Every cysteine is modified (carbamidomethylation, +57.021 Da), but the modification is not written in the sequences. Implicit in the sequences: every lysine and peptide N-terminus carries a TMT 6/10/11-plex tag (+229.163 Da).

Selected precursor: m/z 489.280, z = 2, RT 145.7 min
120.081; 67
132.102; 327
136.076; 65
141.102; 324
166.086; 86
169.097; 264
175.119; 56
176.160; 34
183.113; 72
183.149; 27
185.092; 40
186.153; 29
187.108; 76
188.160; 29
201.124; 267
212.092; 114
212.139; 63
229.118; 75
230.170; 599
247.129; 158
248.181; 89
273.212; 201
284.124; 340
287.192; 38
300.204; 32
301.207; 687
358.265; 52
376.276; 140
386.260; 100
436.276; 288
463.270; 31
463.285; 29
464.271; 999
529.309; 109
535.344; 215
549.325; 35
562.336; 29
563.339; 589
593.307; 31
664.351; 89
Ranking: {"AYVPADL": "probable, 95%"}
Modified residues: only the fixed ones | Formula: C43[13C]4H73N8[15N]O13 | Theoretical neutral mass: 976.5432 Da | Intensity explained: 74% | Cleavages seen: 5 of 6 | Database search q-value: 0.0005 | Neutral mass: 976.545 Da | Order not fixed by the main ion series: P4-A5
Assignments: 464.271 b2+; 301.207 b1+; 230.170 tag ion; 563.339 b3+; 284.124 PAD internal; 132.102 y1+; 141.102 PA-CO internal; 436.276 a2+; 169.097 PA internal; 535.344 a3+; 273.212 a1+; 247.129 y2+; 229.118 y2-H2O+; 136.076 Imm-Y

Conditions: Digestion was done with trypsin. Data were collected with HCD fragmentation on Q Exactive HF.